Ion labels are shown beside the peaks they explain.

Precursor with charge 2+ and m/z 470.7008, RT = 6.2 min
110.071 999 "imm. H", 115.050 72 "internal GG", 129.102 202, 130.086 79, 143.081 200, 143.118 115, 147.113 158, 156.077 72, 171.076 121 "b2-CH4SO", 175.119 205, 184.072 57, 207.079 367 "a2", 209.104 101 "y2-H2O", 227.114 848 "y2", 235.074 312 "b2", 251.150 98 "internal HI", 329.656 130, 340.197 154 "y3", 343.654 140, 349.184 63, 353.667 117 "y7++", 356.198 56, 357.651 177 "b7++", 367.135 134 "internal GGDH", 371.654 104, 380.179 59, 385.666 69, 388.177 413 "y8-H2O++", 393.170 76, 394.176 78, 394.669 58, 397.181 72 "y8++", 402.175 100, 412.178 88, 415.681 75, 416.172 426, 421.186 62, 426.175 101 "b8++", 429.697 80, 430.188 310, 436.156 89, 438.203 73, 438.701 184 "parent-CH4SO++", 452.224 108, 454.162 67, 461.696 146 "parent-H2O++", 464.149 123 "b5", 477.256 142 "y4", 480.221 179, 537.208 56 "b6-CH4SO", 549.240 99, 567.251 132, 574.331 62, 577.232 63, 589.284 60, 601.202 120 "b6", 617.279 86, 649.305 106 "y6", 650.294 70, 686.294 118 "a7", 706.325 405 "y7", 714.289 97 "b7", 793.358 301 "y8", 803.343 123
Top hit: M[Oxidation]SGGDHIHA (prob. 99%)
Molecular formula: C37H57N13O14S
Precursor error: +0.2 ppm
Intensity explained: 58%
Cleavages seen: 7 of 8
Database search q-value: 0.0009
Protein's organism: Marchantia polymorpha
Neutral mass: 939.387 Da
Specificity: one end was not made by the enzyme

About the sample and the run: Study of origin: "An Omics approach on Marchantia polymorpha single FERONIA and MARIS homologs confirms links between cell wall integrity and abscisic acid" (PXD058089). Sample origin: Marchantia polymorpha. Sample conditions: run type: fraction series; material: thallus with rhizoids; pooled conditions: Tak-1, Tak-2, Mpfer-1, Mpmri-1; extract: strong cation exchange fractionation; fraction: SCX fraction 7. Peptides were produced with trypsin as the protease. MS/MS on Q Exactive Plus, fragmentation by HCD.